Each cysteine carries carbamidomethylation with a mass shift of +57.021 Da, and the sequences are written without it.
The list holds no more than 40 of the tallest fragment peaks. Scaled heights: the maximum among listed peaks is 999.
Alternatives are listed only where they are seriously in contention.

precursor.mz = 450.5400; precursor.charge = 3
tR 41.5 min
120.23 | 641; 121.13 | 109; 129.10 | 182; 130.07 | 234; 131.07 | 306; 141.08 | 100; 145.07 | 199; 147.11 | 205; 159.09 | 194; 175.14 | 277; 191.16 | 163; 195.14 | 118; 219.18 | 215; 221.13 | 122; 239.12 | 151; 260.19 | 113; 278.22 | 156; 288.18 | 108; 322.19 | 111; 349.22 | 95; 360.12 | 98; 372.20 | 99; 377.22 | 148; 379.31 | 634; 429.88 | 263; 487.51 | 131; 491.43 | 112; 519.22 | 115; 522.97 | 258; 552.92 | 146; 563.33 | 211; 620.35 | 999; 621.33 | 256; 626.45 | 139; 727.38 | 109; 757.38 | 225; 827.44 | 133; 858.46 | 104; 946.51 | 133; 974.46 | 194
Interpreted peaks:
| m/z | ion |
|---|---|
| 175.14 | y1 |
| 563.33 | y4 |
| 620.35 | y5 |
| 757.38 | y6 |
| 379.31 | y6++ |
| 858.46 | y7 |
| 429.88 | y7++ |
| 522.97 | y9++ |
| 552.92 | b10++ |
| 141.08 | b2-H2O |
| 131.07 | a2 |
| 278.22 | a3 |
| 288.18 | b3-H2O or b6-H2O++ |
| 349.22 | a4 or y9+++ |
| 377.22 | y3 or b4 |
| 487.51 | y8++ or b9++ |
| 120.23 | imm(F) |
| 621.33 | y5 isotope |
Suggested sequence: GTFADTHGWMAR (confidence 99%)
Chemical formula: C59H84N18O17S
Theoretical neutral mass: 1348.5983 Da
Error: -0.1 ppm
Share of listed intensity explained: 61%
Cleavages seen: 7 of 11
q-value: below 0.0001
Protein: Branched-chain-amino-acid aminotransferase (ilvE, A0R066)
Position in protein: 355-366
Species: Mycolicibacterium smegmatis
Precursor neutral mass: 1348.598 Da
Order taken from the database: G1-F3, A4-D5, W9-M10

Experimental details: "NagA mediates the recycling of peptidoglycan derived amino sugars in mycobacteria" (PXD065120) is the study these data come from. In terms of species, the sample is from Mycolicibacterium smegmatis. enzyme=trypsin. The instrument used was Orbitrap Fusion. Fragment masses are of low resolution, good to about 0.5 m/z.